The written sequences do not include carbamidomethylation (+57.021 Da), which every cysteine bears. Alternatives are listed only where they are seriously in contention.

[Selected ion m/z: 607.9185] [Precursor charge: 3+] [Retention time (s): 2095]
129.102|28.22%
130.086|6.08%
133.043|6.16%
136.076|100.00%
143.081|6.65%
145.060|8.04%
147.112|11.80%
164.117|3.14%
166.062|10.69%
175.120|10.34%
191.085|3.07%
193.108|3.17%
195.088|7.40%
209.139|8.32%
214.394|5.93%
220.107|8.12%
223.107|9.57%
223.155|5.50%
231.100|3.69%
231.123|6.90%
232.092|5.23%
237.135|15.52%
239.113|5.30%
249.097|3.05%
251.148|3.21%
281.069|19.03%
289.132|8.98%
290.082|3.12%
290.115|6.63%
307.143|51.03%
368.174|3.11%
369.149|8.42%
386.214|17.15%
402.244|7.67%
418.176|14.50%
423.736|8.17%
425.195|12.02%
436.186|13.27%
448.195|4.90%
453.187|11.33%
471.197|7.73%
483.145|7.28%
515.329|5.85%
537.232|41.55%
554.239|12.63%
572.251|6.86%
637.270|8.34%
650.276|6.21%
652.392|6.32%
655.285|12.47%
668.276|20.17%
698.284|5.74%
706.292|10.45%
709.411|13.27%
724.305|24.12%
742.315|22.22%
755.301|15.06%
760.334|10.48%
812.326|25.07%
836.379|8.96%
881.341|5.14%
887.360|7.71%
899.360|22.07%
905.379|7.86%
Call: EGFHTTSYSGSMTECK (prob. 0.99)
Calculated monoisotopic mass: 1820.7345 Da
Share of listed intensity explained: 63%
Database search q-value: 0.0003
Organism: Dreissena polymorpha
Peaks accounted for: 129.102 (y1-H2O); 130.086 (y1-NH3); 133.043 (immonium C(cam)); 136.076 (immonium Y); 145.060 (internal SG); 147.112 (y1); 232.092 (internal SGS); 239.113 (internal HT); 289.132 (y2-H2O); 290.082 (internal EC); 290.115 (y2-NH3); 307.143 (y2); 369.149 (y6-H2O²⁺); 418.176 (y3-H2O); 436.186 (y3); 453.187 (b4-H2O); 471.197 (b4); 537.232 (y4); 554.239 (b5-H2O); 572.251 (b5); 655.285 (b6-H2O); 668.276 (y5); 742.315 (b7-H2O); 755.301 (y6); 760.334 (b7); 812.326 (y7); 881.341 (y8-H2O); 899.360 (y8); 905.379 (b8-H2O)

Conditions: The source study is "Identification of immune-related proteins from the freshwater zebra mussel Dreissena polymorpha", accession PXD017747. Biological source: Dreissena polymorpha. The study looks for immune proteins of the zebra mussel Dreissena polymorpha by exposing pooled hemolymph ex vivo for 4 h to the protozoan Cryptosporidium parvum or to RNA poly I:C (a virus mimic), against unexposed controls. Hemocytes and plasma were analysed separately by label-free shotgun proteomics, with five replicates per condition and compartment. Proteins were proteolysed with trypsin. The peptides were measured on Q Exactive HF.